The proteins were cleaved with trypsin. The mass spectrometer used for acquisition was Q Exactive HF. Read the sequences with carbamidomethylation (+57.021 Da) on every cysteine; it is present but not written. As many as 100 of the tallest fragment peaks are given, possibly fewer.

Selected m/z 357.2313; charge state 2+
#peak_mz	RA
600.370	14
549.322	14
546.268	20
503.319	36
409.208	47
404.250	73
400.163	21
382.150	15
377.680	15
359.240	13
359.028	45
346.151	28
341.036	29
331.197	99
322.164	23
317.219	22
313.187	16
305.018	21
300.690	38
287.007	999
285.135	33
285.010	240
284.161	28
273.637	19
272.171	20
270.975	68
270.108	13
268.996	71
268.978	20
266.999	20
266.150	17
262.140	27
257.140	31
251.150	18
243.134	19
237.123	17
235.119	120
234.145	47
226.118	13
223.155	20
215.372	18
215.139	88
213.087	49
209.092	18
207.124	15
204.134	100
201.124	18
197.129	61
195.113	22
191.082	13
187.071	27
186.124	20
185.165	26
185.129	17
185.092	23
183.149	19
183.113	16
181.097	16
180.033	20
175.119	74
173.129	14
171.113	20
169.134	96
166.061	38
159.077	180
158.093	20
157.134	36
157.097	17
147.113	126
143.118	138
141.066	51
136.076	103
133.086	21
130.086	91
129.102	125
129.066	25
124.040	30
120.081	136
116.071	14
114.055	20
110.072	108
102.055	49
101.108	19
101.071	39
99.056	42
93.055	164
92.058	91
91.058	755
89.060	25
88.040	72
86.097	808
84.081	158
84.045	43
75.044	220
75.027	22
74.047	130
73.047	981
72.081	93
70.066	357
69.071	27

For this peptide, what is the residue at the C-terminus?
K, lysine.

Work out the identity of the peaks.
[(70.066, "imm P"), (72.081, "imm V"), (84.081, "imm K-NH3"), (86.097, "imm L/I"), (101.108, "imm K"), (129.102, "y1-H2O"), (130.086, "y1-NH3"), (147.113, "y1"), (183.149, "a2"), (186.124, "y2-H2O"), (204.134, "y2"), (266.150, "int. PVS-H2O"), (284.161, "int. PVS"), (300.690, "y6++"), (317.219, "y3"), (404.250, "y4"), (503.319, "y5"), (600.370, "y6")]

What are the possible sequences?
- IPVSIGK | confident, 99%

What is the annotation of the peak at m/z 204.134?
Peak at m/z 204.134, assigned y2: the last 2 residues (GK), charge 1+.

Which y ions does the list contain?
y1, y2, y3, y4, y5 and y6.

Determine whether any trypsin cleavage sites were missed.
Missed sites: 0.